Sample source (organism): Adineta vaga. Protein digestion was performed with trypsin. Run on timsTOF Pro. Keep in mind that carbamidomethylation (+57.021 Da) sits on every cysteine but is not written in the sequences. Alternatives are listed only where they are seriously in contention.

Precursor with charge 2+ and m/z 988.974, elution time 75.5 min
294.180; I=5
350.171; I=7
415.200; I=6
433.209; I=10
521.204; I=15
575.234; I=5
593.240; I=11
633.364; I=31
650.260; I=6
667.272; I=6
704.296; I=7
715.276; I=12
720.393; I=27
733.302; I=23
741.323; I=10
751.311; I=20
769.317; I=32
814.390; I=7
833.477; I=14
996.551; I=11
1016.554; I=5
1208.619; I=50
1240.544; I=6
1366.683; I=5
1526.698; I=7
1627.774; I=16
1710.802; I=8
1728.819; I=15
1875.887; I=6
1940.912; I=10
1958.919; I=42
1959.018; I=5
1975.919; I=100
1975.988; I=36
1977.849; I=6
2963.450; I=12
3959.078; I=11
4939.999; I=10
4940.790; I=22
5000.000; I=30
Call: TFTTCGTPDYLSPELFK [0.99]
PTMs: only the fixed ones
Chemical formula: C90H133N19O29S
Theoretical neutral mass: 1975.9237 Da
Explained intensity: 45%
Backbone bonds with an ion: 11 of 16
Precursor neutral mass: 1975.933 Da
Residues the ladder does not order: G6-T7, P8-D9, P13-L15, F16-K17
Labelled peaks: 294.18 [y(2)], 350.17 [b(3)], 433.21 [b(4)-H2O], 593.24 [b(5)-H2O], 633.36 [y(5)], 650.26 [b(6)-H2O], 720.39 [y(6)], 741.32 [a(7)], 751.31 [b(7)-H2O], 769.32 [b(7)], 814.39 [y(14)(2+)], 833.48 [y(7)], 996.55 [y(8)], 1208.62 [y(10)], 1366.68 [y(12)], 1526.70 [y(13)], 1627.77 [y(14)], 1710.80 [y(15)-H2O], 1728.82 [y(15)], 1875.89 [y(16)]